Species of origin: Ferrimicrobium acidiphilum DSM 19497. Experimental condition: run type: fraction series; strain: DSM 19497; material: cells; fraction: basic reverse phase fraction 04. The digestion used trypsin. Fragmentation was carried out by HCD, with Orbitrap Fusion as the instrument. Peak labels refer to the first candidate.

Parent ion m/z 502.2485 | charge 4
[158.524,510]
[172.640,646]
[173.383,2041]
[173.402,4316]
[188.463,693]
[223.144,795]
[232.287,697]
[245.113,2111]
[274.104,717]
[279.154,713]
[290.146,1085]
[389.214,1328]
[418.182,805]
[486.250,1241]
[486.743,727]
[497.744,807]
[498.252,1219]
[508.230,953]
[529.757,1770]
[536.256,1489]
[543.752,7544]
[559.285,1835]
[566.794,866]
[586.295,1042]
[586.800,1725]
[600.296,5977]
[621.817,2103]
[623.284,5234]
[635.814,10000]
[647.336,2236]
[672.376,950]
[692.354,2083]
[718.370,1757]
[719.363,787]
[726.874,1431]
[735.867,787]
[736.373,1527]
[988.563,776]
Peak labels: 290.146 y2, 389.214 y3, 536.256 y4, 623.284 y5, 736.373 y6, 508.230 b9^2, 543.752 b10^2, 600.296 b11^2, 635.814 b12^2, 692.354 b13^2, 735.867 b14^2, 559.285 y5-CH4SO, 726.874 b14-H2O^2, 486.250 precursor-CH4SO^4, 497.744 precursor-H2O^4, 274.104 int SEG
ID: RADRENSEGAIALSM[+15.9949]VDR (90%)
Calculated monoisotopic mass: 2004.9647 Da | Matched intensity: 60% | Bond coverage: 8 of 17 | Taxon: Ferrimicrobium acidiphilum | Measured neutral mass: 2004.965 Da | Residues whose order the peaks leave open: R1-G9, D17-R18